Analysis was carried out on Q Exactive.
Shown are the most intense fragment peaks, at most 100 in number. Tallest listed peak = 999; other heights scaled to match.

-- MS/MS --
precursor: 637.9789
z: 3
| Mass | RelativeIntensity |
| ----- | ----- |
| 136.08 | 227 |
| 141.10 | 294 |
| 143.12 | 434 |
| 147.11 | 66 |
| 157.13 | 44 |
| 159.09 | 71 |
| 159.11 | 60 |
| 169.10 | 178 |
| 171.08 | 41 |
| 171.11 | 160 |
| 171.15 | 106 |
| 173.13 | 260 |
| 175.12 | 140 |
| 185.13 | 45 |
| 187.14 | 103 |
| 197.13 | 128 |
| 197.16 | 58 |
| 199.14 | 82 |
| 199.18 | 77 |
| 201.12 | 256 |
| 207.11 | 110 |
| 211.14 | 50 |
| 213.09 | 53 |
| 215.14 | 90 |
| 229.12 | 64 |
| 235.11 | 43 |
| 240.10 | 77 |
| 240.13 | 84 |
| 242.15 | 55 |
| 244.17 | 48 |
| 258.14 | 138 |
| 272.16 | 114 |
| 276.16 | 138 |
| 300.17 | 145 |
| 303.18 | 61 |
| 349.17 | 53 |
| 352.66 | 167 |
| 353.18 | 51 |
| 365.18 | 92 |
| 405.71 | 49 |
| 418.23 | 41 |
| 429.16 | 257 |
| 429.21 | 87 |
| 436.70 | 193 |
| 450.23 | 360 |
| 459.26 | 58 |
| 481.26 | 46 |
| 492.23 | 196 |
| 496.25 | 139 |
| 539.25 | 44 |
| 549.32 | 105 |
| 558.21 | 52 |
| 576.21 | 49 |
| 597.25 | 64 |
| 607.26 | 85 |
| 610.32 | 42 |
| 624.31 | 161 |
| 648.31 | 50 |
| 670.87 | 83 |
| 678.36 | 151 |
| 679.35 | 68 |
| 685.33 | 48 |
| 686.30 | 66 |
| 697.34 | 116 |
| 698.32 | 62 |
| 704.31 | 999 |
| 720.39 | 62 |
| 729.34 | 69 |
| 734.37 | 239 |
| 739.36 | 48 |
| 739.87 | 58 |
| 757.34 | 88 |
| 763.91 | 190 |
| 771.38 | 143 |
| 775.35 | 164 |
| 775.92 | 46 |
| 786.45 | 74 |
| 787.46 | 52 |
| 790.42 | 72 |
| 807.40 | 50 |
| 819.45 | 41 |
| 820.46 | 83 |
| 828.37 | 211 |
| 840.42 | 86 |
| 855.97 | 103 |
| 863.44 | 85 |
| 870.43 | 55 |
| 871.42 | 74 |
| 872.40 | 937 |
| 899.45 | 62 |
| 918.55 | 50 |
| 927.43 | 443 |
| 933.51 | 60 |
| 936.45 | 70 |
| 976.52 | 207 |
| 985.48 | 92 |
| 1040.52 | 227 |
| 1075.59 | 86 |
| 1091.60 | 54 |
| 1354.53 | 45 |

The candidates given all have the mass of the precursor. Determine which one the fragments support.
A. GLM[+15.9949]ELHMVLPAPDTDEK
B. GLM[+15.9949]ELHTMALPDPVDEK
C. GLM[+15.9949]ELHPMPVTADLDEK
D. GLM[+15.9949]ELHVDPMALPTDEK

Option A. Ion matches (b and y): 16 for A, 6 for B, 6 for C and 7 for D.

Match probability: 95%
Ion assignments:
- y1, 147.11
- y2, 276.16
- y4, 492.23
- y5, 607.26
- y6, 704.31
- y6++, 352.66
- y7, 775.35
- y8, 872.40
- y8++, 436.70
- y9, 985.48
- b2, 171.11
- b6, 697.34
- b6++, 349.17
- b7, 828.37
- b8, 927.43
- b9, 1040.52
- y2-H2O, 258.14
- y6-H2O, 686.30
- y7-H2O, 757.34
- b8-CH4SO, 863.44
- b9-CH4SO, 976.52
- a2, 143.12
- a8, 899.45
- int. PA-CO, 141.10
- int. PA, 169.10
- int. LP, 211.14
- int. PD, 213.09
- int. PDTD, 429.16
- int. LHMV, 481.26
- int. PDTDE, 558.21
- int. PAPDTD, 597.25